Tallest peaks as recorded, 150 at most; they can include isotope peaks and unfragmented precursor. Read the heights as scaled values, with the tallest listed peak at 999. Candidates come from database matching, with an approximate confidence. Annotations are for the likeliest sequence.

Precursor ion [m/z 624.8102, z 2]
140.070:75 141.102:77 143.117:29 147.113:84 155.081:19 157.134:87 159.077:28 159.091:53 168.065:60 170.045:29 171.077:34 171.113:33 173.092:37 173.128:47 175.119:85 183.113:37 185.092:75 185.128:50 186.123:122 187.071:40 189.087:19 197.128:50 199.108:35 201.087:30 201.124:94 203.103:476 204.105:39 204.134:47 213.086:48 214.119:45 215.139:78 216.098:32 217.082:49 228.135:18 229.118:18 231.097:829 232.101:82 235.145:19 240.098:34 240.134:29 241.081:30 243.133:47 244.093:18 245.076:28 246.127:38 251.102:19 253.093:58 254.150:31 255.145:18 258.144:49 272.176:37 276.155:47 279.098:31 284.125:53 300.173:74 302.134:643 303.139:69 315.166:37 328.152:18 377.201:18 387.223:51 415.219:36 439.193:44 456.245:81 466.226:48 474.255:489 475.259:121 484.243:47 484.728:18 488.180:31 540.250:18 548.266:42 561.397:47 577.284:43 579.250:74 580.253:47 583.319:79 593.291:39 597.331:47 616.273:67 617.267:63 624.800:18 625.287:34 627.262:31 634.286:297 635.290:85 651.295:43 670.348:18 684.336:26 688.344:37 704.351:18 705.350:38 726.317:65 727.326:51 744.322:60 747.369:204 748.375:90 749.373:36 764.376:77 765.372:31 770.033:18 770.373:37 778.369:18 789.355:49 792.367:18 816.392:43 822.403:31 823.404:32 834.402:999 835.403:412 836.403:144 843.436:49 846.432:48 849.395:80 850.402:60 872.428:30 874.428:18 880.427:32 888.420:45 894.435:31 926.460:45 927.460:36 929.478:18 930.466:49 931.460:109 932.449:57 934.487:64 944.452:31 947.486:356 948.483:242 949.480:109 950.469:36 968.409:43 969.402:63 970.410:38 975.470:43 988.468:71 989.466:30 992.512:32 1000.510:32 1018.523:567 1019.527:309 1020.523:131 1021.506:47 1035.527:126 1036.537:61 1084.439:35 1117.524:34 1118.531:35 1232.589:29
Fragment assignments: 147.113 (y1), 276.155 (y2), 377.201 (y3), 474.255 (y4), 634.286 (y5), 747.369 (y6), 834.402 (y7), 947.486 (y8), 1018.523 (y9), 231.097 (b2), 302.134 (b3), 415.219 (b4), 258.144 (y2-H2O), 456.245 (y4-H2O), 616.273 (y5-H2O), 816.392 (y7-H2O), 929.478 (y8-H2O), 930.466 (y8-NH3), 1000.510 (y9-H2O), 213.086 (b2-H2O), 284.125 (b3-H2O), 484.243 (b5-H2O), 203.103 (a2), 387.223 (a4), 157.134 (int. AI-CO), 171.113 (int. PT-CO), 173.092 (int. EA-CO), 173.128 (int. IS-CO), 183.113 (int. IS-H2O), 185.128 (int. AI), 199.108 (int. PT), 201.087 (int. EA), 201.124 (int. IS), 328.152 (int. PTE), 488.180 (int. C[Carbamidomethyl]PTE), 204.105 (a2 M+1), 232.101 (b2 M+1), 303.139 (b3 M+1), 475.259 (y4 M+1), 635.290 (y5 M+1), 748.375 (y6 M+1), 749.373 (y6 M+2), 835.403 (y7 M+1), 836.403 (y7 M+2), 948.483 (y8 M+1), 949.480 (y8 M+2), 1019.527 (y9 M+1), 1020.523 (y9 M+2)
Peptide call: TEAISLC[Carbamidomethyl]PTEK (0.99)
Formula: C52H89N13O20S; Precursor error: -0.7 ppm; Backbone bonds with an ion: 9 of 10; Source protein: Mitochondrial import receptor subunit TOM70 (TOMM70, O94826); Residues: 138-148; Taxon: Homo sapiens; Residues the ladder does not order: T1-E2

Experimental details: The sample was prepared from Homo sapiens. Conditions of this sample: strain: NB4; material: cells; medium: RPMI-1640; method: label-free nanoLC-MS/MS, Q Exactive, Top10 HCD. Fragmented by HCD.